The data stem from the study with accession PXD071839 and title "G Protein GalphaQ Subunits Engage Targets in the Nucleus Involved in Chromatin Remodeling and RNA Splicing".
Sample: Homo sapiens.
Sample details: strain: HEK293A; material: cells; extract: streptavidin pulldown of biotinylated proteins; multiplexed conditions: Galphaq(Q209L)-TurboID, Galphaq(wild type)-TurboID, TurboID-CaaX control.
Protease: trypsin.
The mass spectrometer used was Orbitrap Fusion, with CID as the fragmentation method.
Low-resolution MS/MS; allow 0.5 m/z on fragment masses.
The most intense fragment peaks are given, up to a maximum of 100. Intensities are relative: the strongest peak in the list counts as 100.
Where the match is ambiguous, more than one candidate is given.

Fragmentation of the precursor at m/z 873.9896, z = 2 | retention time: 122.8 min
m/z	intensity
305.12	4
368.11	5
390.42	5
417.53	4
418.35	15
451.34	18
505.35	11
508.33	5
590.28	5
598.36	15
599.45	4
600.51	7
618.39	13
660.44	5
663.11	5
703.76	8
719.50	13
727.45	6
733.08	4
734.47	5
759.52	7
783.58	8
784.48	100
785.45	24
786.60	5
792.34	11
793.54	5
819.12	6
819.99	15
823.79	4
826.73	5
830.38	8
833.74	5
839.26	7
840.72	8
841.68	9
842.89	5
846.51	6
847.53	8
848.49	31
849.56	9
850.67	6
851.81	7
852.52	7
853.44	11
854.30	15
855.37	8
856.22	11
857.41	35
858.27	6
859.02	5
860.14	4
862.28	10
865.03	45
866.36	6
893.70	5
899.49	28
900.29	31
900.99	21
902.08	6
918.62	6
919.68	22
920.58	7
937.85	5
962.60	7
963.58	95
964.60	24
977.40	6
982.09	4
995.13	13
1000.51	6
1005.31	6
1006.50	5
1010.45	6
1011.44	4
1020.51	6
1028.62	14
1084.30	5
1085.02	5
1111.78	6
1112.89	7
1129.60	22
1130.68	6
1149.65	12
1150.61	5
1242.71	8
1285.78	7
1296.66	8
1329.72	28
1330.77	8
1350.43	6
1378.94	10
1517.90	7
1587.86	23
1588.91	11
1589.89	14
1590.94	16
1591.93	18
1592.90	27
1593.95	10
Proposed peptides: {"[TMTpro]-LSITEN[Deamidated]GEFK[TMTpro]": "high"}
Modifications: a TMTpro tag on the N-terminus, deamidation on N6 and a TMTpro tag on K10
Chemical formula: C66[13C]14H129N13[15N]4O25
Monoisotopic mass: 1745.9697 Da
Error: -2.9 ppm
Bond coverage: 9 of 9
Protein match: Ras GTPase-activating protein nGAP (RASAL2, Q9UJF2)
Species: Homo sapiens
Explained peaks:
m/z 390.42: a1
m/z 418.35: b1
m/z 451.34: y1
m/z 505.35: b2
m/z 598.36: y2
m/z 599.45: y2 13C
m/z 600.51: b3-H2O
m/z 618.39: b3
m/z 719.50: b4
m/z 727.45: y3
m/z 784.48: y4
m/z 785.45: y4 13C
m/z 848.49: b5
m/z 849.56: b5 13C
m/z 865.03: precursor-H2O^2+
m/z 899.49: y5
m/z 963.58: b6
m/z 964.60: b6 13C
m/z 1010.45: y6-H2O
m/z 1020.51: b7
m/z 1028.62: y6
m/z 1129.60: y7
m/z 1130.68: y7 13C
m/z 1149.65: b8
m/z 1150.61: b8 13C
m/z 1242.71: y8
m/z 1296.66: b9
m/z 1329.72: y9
m/z 1330.77: y9 13C